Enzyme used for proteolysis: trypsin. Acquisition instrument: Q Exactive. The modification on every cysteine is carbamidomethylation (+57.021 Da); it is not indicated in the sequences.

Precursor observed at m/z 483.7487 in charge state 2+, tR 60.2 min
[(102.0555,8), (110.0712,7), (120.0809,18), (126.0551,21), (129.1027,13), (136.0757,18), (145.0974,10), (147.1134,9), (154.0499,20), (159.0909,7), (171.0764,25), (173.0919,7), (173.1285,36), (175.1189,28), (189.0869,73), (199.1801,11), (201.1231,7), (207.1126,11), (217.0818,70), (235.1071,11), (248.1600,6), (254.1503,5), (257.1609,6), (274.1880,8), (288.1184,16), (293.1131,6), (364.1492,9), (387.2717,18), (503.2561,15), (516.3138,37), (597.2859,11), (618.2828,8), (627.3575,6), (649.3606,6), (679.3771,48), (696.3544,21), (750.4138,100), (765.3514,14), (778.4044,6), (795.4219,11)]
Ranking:
* SEAYELVR (99%)
PTMs: none | Molecular formula: C42H67N11O15 | Calculated mass: 965.4818 Da | Mass error: +1.1 ppm | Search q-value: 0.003
Peak assignments: y1 +R (175.1189); y2 +V (274.1880); y3 +L (387.2717); y4 +E (516.3138); y5 +Y (679.3771); y6 +A (750.4138); b2 +SE (217.0818); b3 +A (288.1184); y2-NH3 (257.1609); a2 (189.0869); int(AY-CO) (207.1126); int(AY) (235.1071); int(YE) (293.1131); int(EAY) (364.1492); E immonium (102.0555); Y immonium (136.0757)